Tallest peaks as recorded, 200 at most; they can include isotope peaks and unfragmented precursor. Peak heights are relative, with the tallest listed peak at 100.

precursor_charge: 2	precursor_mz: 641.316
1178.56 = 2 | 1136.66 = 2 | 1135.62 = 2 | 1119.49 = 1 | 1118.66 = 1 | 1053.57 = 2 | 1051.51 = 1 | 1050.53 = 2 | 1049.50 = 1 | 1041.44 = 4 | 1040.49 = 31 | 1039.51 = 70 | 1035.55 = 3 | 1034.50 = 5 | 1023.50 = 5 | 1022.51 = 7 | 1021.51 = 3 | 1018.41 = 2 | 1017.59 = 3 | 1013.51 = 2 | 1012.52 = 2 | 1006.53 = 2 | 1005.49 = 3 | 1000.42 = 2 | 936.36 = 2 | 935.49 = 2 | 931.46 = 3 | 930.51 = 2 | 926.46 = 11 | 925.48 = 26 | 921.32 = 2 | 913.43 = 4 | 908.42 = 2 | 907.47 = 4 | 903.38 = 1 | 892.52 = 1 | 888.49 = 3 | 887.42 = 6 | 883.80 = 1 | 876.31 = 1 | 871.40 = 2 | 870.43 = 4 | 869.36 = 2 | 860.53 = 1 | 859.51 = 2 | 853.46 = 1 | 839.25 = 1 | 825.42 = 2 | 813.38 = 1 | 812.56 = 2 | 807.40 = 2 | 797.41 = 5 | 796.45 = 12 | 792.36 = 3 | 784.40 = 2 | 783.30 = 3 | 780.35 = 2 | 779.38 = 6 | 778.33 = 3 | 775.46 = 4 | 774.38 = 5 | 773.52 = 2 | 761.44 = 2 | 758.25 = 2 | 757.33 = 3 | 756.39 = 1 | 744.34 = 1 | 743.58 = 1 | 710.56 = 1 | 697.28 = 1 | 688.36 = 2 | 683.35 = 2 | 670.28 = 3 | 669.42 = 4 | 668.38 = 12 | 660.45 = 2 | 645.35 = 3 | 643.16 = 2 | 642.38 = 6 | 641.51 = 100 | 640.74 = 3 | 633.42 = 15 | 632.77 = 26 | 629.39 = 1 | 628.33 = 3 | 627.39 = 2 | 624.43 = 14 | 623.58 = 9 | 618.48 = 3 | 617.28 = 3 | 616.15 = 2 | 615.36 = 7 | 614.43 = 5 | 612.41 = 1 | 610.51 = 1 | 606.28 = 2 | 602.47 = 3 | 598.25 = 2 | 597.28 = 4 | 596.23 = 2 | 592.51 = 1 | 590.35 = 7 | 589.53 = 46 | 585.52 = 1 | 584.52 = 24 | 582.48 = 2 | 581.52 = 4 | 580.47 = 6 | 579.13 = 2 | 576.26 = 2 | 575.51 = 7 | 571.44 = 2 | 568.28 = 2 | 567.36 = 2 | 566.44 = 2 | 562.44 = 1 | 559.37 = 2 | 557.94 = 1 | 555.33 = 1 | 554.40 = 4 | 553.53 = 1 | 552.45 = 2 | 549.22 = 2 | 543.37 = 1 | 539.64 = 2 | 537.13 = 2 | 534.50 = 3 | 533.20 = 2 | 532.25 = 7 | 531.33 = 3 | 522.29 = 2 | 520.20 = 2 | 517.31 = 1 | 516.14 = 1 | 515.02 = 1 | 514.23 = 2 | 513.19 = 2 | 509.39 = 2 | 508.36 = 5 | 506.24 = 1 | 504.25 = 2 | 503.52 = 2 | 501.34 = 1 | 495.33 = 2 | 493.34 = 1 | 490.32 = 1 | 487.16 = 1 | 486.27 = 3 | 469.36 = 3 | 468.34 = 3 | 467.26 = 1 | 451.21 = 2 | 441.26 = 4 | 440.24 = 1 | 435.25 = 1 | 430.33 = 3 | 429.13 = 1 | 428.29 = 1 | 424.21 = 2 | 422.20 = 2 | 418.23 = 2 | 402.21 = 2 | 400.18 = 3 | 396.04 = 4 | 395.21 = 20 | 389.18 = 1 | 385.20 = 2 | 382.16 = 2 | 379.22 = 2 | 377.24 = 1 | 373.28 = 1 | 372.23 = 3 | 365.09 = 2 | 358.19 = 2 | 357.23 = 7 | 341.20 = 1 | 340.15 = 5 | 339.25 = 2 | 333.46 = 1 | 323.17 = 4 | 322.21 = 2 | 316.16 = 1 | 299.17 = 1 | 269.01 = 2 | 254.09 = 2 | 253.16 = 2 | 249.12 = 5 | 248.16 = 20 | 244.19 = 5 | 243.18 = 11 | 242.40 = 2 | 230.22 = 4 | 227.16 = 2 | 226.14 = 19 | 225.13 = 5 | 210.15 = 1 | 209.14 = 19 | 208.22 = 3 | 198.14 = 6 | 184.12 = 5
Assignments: b(2)-H2O = 225.13, b(2)-NH3 = 226.14, y(2)-H2O = 230.22, b(2) = 243.18, y(2) = 248.16, b(3)-H2O = 339.25, b(3)-NH3 = 340.15, b(3) = 357.23, b(3) 13C = 358.19, y(3) = 395.21, y(3) 13C = 396.04, b(4) = 486.27, y(4) = 508.36, y(4) 13C = 509.39, y(9)-H2O++ = 575.51, y(9)++ = 584.52, b(5)-NH3 = 597.28, b(5)-NH3 13C = 598.25, parent-H2O++ = 632.77, y(5) = 668.38, y(5) 13C = 669.42, b(6)-H2O = 756.39, b(6)-NH3 = 757.33, b(6) = 774.38, y(6)-NH3 = 779.38, y(6)-NH3 13C = 780.35, y(6) = 796.45, y(6) 13C = 797.41, b(7)-NH3 = 870.43, b(7)-NH3 13C = 871.40, b(7) = 887.42, b(7) 13C = 888.49, y(7)-H2O = 907.47, y(7) = 925.48, y(7) 13C = 926.46, y(8)-H2O = 1021.51, y(8)-NH3 = 1022.51, y(8)-NH3 13C = 1023.50, b(8) = 1034.50, b(8) 13C = 1035.55, y(8) = 1039.51, y(8) 13C = 1040.49, b(9) = 1135.62
Possible sequences: {"NKNEQC[Carbamidomethyl]IFTK": 0.99}
PTMs: carbamidomethylation on C6
Elemental formula: C54H88N16O18S
Calculated mass: 1280.6183 Da
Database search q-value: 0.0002
Precursor neutral mass: 1280.617 Da

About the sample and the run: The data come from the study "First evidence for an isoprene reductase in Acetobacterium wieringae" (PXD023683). Sample conditions: organism: enrichment culture (Acetobacterium wieringae and Comamonas sp.); material: cells; medium: H2/bicarbonate minimal medium; treatment: isoprene; time: 10 days. Proteolysis: trypsin. Data were collected with HCD fragmentation on Orbitrap Fusion Lumos. Low-resolution MS/MS; allow 0.5 m/z on fragment masses.